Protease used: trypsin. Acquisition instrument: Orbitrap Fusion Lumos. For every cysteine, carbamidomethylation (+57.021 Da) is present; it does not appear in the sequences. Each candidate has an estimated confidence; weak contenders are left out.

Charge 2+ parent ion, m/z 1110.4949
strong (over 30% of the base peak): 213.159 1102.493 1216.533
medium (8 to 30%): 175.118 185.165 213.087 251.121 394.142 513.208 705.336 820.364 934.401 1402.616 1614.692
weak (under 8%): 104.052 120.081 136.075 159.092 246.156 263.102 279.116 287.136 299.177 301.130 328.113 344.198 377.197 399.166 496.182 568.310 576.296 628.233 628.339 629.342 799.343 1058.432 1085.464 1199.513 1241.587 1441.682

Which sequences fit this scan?
LVMFDPDWNPANDEQAMAR (99%)

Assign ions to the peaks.
104.05: imm(M), 120.08: imm(F), 159.09: imm(W), 175.12: y1, 185.17: a2, 213.09: int(DP), 213.16: b2, 246.16: y2, 251.12: int(MF-CO), 263.10: int(FD), 279.12: int(MF), 301.13: int(WN), 328.11: int(DPD), 344.20: b3, 377.20: y3, 394.14: int(MFD), 399.17: int(PDW), 513.21: int(PDWN), 576.30: y5, 705.34: y6, 799.34: y14-NH3^2, 820.36: y7, 934.40: y8, 1085.46: y10-NH3, 1102.49: y10, 1199.51: y11-NH3, 1216.53: y11, 1402.62: y12, 1614.69: y14

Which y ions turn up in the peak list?
y1, y2, y3, y5, y6, y7, y8, y10, y11, y12 and y14.

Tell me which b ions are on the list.
b2 and b3.

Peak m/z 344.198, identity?
You are looking at b3 at m/z 344.198, which corresponds to the first 3 residues (LVM), charge 1+.

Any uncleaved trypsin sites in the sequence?
No missed sites.